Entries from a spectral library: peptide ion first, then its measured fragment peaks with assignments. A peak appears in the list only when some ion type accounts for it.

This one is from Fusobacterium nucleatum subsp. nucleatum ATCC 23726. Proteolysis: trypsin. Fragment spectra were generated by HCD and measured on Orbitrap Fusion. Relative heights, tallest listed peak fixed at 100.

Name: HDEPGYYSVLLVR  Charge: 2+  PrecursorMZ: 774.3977
136.076 7 immonium Y
175.119 16 y1
187.108 50 int(SV)
235.083 8 b2-H2O
253.094 80 b2
354.141 6 a3
364.126 64 b3-H2O
382.137 23 b3
500.357 6 y4
686.457 9 y6
849.521 12 y7
1069.606 13 y9
1166.658 100 y10
1277.690 6 y11-H2O
1295.701 33 y11
1410.728 23 y12
Match confidence: firm